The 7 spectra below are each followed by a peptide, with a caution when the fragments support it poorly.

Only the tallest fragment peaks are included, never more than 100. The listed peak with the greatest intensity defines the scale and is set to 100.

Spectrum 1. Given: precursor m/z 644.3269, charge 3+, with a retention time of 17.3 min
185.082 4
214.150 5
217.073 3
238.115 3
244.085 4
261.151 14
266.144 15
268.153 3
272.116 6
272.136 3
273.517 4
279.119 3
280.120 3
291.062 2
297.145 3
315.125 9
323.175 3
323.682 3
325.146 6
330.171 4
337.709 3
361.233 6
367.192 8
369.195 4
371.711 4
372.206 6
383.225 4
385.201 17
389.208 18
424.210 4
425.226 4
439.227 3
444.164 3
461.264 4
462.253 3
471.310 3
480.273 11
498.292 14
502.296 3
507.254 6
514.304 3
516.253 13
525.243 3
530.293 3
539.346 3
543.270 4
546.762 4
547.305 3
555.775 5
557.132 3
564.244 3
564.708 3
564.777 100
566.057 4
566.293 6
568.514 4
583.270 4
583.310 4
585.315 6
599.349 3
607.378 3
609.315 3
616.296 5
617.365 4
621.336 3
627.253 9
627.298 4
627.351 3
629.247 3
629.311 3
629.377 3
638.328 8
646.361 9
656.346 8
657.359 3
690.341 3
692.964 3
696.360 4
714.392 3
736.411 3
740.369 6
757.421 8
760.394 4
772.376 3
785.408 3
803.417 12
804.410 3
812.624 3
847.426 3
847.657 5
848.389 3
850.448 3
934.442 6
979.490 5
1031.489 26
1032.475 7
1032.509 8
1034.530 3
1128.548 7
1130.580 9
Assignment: ASPSVTLFPPSSEELGANK
Probability correct: 99%
Competing matches: none in contention
Monoisotopic mass: 1929.9684 Da; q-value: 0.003; Order not shown by the fragments: A1-T6, G16-A17, N18-K19
Peak annotations: y2 +NK at 261.151, y4 +GA at 389.208, y5 +L at 502.296, y7 +EE at 760.394, y8 +S at 847.426, y8++ at 424.210, y9 +S at 934.442, y10 +P at 1031.489, y10++ at 516.253, y11 +P at 1128.548, y11++ at 564.777, b6 at 543.270, b7 +L at 656.346, b8 +F at 803.417, y10-H2O++ at 507.254, y11-H2O++ at 555.775, y12-H2O++ at 629.311, b3-H2O at 238.115, b4-H2O at 325.146, b8-H2O at 785.408, precursor-H2O+++ at 638.328, PSVTL internal at 498.292

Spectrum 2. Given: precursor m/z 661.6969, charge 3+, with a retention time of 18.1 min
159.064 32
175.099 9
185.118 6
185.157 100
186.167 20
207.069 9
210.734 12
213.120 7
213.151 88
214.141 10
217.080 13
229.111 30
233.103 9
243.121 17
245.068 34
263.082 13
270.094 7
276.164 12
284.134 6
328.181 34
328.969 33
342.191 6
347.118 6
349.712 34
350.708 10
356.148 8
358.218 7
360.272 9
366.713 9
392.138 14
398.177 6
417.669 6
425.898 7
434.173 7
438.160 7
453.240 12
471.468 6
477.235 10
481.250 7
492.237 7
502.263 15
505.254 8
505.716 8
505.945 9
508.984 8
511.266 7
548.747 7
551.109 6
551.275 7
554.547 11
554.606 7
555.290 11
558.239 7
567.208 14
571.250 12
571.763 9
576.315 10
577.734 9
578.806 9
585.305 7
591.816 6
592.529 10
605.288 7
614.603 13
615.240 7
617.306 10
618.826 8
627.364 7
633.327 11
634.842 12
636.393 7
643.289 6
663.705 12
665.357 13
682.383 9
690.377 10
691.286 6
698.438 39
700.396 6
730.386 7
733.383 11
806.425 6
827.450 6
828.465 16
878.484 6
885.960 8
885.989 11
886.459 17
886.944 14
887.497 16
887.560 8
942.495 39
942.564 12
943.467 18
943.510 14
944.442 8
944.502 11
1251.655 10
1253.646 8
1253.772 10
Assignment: VLDEFKPLVDEPQNLVK
Probability correct: 85%
Competing matches: none in contention
Monoisotopic mass: 1982.0724 Da; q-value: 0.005; Order not shown by the fragments: V1-L2, E4-V9, P12-K17
Peak annotations: y6++ at 349.712, y7 +E at 827.450, y8 +D at 942.495, y14++ at 828.465, y15++ +D at 885.960, b3 +VLD at 328.181, b10++ at 578.806, y15++ isotope at 886.459

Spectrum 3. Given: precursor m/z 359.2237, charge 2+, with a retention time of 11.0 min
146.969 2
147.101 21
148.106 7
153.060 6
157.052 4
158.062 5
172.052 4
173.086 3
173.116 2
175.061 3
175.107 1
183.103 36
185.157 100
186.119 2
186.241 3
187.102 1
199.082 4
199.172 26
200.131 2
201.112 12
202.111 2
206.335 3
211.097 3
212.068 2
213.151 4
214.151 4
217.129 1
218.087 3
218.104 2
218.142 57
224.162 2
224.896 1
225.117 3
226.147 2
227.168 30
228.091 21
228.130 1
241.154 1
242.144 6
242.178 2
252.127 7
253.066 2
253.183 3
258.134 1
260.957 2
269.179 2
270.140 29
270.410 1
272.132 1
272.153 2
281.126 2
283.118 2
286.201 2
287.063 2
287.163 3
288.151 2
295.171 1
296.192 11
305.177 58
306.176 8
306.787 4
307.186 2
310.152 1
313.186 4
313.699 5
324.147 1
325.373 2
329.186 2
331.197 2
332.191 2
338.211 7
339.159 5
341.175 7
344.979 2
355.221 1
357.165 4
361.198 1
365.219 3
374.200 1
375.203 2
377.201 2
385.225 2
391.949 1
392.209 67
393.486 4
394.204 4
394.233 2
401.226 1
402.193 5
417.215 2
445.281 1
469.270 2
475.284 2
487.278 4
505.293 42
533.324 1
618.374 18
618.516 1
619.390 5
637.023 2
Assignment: VLLSSAK
Probability correct: 85%
Competing matches: none in contention
Monoisotopic mass: 716.4432 Da; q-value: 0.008; Order not shown by the fragments: S5-K7
Peak annotations: y3 +SAK at 305.177, y4 +S at 392.209, y5 +L at 505.293, y6 +L at 618.374, y3-NH3 at 288.151, y4-H2O at 374.200, y5-H2O at 487.278

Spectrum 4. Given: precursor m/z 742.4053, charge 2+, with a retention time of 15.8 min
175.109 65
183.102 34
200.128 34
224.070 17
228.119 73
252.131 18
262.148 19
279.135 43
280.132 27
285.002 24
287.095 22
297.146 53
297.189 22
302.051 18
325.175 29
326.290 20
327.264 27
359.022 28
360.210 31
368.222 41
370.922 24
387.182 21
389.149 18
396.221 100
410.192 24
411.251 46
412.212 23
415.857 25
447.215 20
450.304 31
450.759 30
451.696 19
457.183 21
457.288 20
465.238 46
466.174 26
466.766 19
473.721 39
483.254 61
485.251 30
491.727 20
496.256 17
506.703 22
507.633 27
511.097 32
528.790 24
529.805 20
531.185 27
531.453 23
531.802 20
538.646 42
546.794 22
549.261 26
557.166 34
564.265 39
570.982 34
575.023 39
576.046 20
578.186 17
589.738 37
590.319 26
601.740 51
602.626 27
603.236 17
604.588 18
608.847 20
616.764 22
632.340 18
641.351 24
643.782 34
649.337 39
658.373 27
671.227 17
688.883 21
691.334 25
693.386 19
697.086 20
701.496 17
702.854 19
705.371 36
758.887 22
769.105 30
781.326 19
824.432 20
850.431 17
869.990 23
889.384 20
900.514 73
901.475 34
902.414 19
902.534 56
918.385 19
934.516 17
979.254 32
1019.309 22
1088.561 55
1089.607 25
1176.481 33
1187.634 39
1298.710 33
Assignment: APQVSTPTLVEVSR
Probability correct: 85%
Competing matches: none in contention
Monoisotopic mass: 1482.8042 Da; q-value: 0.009; Order not shown by the fragments: A1-P2, Q3-V4, P7-V12, S13-R14
Peak annotations: y2 +SR at 262.148, y8 at 900.514, y8++ at 450.759, y12++ at 658.373, b4 at 396.221, b5 +S at 483.254, y12-NH3 at 1298.710, b3-NH3 at 280.132, b5-H2O at 465.238

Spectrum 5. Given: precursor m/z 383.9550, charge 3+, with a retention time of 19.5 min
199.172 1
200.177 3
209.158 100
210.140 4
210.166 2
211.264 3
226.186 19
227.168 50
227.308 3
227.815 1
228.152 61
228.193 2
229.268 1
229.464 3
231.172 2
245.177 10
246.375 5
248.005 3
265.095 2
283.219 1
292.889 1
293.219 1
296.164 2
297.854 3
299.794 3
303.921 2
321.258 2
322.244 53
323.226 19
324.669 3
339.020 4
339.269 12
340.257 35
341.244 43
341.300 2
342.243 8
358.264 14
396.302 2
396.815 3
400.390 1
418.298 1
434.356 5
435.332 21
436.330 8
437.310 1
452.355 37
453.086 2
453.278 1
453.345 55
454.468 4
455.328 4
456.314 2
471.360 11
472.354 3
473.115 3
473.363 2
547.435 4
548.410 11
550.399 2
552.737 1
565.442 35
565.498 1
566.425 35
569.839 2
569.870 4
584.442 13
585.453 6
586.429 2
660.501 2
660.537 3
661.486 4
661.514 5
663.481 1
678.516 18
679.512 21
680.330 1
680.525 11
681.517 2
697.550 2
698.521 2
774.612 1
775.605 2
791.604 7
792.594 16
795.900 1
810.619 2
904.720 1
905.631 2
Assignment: no reliable match

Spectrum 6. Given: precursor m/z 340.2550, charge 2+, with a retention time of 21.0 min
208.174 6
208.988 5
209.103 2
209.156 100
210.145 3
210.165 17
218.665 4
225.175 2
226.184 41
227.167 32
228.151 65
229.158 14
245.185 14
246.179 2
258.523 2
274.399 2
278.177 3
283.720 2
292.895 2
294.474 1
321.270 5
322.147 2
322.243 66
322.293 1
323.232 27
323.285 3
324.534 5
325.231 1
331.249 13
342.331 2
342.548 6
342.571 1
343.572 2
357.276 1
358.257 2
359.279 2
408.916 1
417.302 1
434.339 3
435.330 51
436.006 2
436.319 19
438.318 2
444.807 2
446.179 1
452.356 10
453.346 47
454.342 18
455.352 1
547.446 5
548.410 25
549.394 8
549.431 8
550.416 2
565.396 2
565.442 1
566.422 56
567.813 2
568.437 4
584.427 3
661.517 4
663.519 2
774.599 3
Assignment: no reliable match

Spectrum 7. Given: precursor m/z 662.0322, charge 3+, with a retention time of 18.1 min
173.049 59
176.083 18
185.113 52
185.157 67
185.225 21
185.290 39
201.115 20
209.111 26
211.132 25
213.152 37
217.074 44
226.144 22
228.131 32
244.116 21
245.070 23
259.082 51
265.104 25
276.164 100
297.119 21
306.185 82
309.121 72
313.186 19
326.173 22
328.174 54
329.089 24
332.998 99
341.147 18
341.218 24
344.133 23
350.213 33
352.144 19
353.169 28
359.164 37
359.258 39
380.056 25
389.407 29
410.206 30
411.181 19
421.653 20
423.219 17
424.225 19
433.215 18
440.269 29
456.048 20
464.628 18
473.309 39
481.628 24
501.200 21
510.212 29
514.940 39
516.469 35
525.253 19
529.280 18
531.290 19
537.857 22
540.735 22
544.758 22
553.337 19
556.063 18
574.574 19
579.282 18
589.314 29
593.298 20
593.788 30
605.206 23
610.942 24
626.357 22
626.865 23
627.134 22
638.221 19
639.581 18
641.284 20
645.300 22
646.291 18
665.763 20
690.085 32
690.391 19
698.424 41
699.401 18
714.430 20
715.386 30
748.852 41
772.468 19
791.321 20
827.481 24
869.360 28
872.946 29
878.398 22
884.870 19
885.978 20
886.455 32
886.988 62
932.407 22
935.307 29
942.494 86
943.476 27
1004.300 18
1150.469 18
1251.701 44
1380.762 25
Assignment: none found

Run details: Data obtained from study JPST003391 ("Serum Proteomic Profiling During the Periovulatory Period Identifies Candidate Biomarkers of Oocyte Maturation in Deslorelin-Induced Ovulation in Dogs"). Serum protein (Lowry-quantified) reduced with DTT, alkylated with iodoacetamide, trypsin-digested; nanoLC on C18 PepMap (30 min gradient) coupled to Bruker impact II Q-TOF, positive-mode CID MS/MS, label-free, triplicate injections. The peptides come from proteins digested with trypsin.